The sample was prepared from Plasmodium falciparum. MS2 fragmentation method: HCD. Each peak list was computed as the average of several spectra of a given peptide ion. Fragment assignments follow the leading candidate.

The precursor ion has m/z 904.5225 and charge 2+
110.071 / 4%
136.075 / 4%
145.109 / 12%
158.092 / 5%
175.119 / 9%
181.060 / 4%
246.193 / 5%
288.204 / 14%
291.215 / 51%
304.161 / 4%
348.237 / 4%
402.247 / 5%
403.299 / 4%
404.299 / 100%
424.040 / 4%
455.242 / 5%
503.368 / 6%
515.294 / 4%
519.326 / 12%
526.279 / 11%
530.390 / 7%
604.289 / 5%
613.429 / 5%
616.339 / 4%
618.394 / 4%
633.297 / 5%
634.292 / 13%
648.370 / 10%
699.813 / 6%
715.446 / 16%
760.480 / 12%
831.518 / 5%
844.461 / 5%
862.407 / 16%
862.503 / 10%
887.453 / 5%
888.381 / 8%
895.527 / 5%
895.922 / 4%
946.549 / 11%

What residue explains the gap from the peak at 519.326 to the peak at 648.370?
A residue mass of 129.043, that of glutamate (E), matches the observed gap of 129.044.

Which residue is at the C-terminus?
K = lysine.

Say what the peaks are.
tag ion 145.109, y(1) 291.215, y(2) 404.299, b(7)-H2O²⁺ 515.294, y(3) 519.326, b(2) 530.390, b(3)-H2O 613.429, y(4) 648.370, b(4) 760.480, b(5) 831.518, y(6) 862.503, b(6) 946.549

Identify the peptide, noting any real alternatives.
[iTRAQ4plex]-K[iTRAQ4plex]LTEADTLEDLK[iTRAQ4plex]
Confidence: 98%
Other possibilities: none close

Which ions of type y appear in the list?
y1, y2, y3, y4 and y6.